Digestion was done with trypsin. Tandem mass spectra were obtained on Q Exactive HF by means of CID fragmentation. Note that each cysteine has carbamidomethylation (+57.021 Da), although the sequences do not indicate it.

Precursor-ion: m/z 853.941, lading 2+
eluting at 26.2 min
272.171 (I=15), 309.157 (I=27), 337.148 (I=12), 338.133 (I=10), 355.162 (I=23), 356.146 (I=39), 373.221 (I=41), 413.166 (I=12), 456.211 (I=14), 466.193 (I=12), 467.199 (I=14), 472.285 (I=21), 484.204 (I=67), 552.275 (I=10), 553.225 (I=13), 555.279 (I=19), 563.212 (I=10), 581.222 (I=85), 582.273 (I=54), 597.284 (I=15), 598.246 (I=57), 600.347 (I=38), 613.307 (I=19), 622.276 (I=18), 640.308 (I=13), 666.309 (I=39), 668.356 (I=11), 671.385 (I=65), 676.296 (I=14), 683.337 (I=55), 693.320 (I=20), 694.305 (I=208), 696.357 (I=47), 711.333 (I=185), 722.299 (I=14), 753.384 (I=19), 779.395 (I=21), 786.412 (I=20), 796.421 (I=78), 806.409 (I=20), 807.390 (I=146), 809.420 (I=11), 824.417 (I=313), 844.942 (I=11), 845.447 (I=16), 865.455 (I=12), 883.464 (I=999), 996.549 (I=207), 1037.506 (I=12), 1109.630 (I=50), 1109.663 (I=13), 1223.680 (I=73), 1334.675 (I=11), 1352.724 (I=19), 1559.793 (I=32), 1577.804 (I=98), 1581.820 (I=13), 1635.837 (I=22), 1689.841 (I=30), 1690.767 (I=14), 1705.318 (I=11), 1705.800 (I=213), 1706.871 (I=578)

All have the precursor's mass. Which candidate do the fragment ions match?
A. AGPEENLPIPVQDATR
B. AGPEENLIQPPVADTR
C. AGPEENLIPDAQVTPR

AGPEENLIPDAQVTPR, candidate C.

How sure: near certain
Fragment matches: y2 272.171, b4-H2O 337.148, internal PEE-H2O 338.133, b4 355.162, internal PEE 356.146, y3 373.221, internal GPEE 413.166, a5 456.211, b5-H2O 466.193, y4 472.285, b5 484.204, b6-NH3 581.222, b6 598.246, y5 600.347, y12-NH3++ 668.356, y6 671.385, a7 683.337, b7-H2O 693.320, b7-NH3 694.305, internal PEENLI 696.357, b7 711.333, y7 786.412, a8 796.421, b8-H2O 806.409, b8-NH3 807.390, y15-H2O++ 809.420, b8 824.417, precursor-H2O++ 844.942, precursor-H2O++ 13C 845.447, y8-H2O 865.455, y8 883.464, y9 996.549, y10 1109.630, y11 1223.680, y12 1352.724, y15 1635.837, precursor 1706.871